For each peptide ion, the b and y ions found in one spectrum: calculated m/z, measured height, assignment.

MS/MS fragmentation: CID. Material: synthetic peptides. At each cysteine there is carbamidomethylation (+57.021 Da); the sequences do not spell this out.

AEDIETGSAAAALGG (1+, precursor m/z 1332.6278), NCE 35
388.22 : 1 (y5)
459.26 : 1 (y6)
530.29 : 2 (y7)
558.24 : 1 (b5)
617.33 : 1 (y8)
659.29 : 2 (b6)
674.35 : 2 (y9)
716.31 : 1 (b7)
775.39 : 3 (y10)
803.34 : 1 (b8)
874.38 : 8 (b9)
904.44 : 2 (y11)
945.42 : 13 (b10)
1016.45 : 29 (b11)
1017.52 : 2 (y12)
1087.49 : 58 (b12)
1132.55 : 1 (y13)
1200.57 : 100 (b13)
1257.60 : 45 (b14)

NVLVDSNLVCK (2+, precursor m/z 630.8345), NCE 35
214.12 : 20 (b2)
307.14 : 20 (y2)
317.17 : 1 (y5 2+)
327.20 : 41 (b3)
406.21 : 12 (y3)
426.27 : 25 (b4)
467.74 : 1 (y8 2+)
519.30 : 4 (y4)
524.28 : 20 (y9 2+)
541.30 : 6 (b5)
573.81 : 3 (y10 2+)
720.37 : 15 (y6)
742.37 : 3 (b7)
835.40 : 68 (y7)
855.46 : 9 (b8)
934.47 : 73 (y8)
954.53 : 22 (b9)
1047.55 : 100 (y9)
1114.56 : 12 (b10)

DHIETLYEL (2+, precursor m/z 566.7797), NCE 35
248.11 : 1 (b4 2+)
253.09 : 2 (b2)
261.14 : 8 (y2)
355.18 : 2 (b6 2+)
366.18 : 3 (b3)
424.21 : 13 (y3)
436.71 : 20 (b7 2+)
495.22 : 9 (b4)
501.23 : 100 (b8 2+)
537.29 : 12 (y4)
596.27 : 5 (b5)
638.34 : 4 (y5)
709.35 : 26 (b6)
767.38 : 2 (y6)
872.41 : 40 (b7)
880.47 : 1 (y7)
1001.46 : 47 (b8)
1017.53 : 1 (y8)

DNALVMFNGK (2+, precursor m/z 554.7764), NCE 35
204.13 : 4 (y2)
230.08 : 23 (b2)
301.11 : 54 (b3)
318.18 : 7 (y3)
348.18 : 2 (y6 2+)
414.20 : 44 (b4)
440.24 : 4 (y8 2+)
465.25 : 40 (y4)
497.26 : 5 (y9 2+)
513.27 : 48 (b5)
596.29 : 80 (y5)
644.31 : 14 (b6)
695.35 : 100 (y6)
791.38 : 26 (b7)
808.44 : 32 (y7)
879.48 : 18 (y8)
905.42 : 3 (b8)
962.44 : 2 (b9)
993.52 : 1 (y9)

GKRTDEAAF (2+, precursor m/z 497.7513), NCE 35
166.09 : 9 (y1)
186.12 : 1 (b2)
237.12 : 15 (y2)
279.65 : 4 (b5 2+)
342.22 : 3 (b3)
344.17 : 5 (b6 2+)
379.69 : 14 (b7 2+)
415.21 : 100 (b8 2+)
437.20 : 5 (y4)
558.30 : 14 (b5)
687.34 : 8 (b6)
758.38 : 24 (b7)
809.38 : 1 (y7)
829.42 : 16 (b8)

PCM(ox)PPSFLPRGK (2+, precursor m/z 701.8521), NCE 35
204.13 : 1 (y2)
258.09 : 20 (b2)
359.22 : 1 (y6 2+)
360.24 : 1 (y3)
405.13 : 26 (b3)
451.27 : 2 (y8 2+)
457.29 : 25 (y4)
499.79 : 16 (y9 2+)
502.18 : 5 (b4)
570.37 : 16 (y5)
573.31 : 17 (y10 2+)
599.23 : 2 (b5)
600.29 : 4 (b10 2+)
628.80 : 10 (b11 2+)
653.33 : 14 (y11 2+)
686.26 : 6 (b6)
717.44 : 4 (y6)
804.47 : 2 (y7)
833.33 : 6 (b7)
901.53 : 13 (y8)
946.42 : 10 (b8)
998.58 : 100 (y9)
1043.47 : 2 (b9)
1145.61 : 15 (y10)
1199.57 : 2 (b10)
1256.59 : 3 (b11)
1305.64 : 1 (y11)